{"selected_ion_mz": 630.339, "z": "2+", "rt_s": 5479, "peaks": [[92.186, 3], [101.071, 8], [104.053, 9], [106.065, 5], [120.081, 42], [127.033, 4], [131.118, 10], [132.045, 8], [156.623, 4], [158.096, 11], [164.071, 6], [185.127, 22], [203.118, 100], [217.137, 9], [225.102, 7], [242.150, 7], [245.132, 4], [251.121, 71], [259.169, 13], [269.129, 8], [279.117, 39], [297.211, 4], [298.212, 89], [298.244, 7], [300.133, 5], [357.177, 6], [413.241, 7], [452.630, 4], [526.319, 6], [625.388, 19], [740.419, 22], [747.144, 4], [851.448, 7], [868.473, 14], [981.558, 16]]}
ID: FMLQDVIDLR(+10)
Assignment confidence: 50%
Other candidates: FMLQDVLDLR(+10) (prob. 50%)
Marked peaks (best match):
185.13  y1
298.21  y2
413.24  y3
526.32  y4
625.39  y5
740.42  y6
868.47  y7
981.56  y8
279.12  b2
851.45  y7-NH3
251.12  a2
217.14  ML-CO internal
242.15  LQ internal
245.13  ML internal
357.18  LQD internal
101.07  Imm-Q
104.05  Imm-M
120.08  Imm-F

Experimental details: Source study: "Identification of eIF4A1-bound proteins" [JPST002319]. This sample is of Homo sapiens origin. Conditions of this sample: strain: HEK293; material: cells; extract: streptavidin pulldown; silac mix: light naive cells vs heavy SBP-tagged eIF4A1-expressing cells. Digestion was done with trypsin. Instrument: Q Exactive.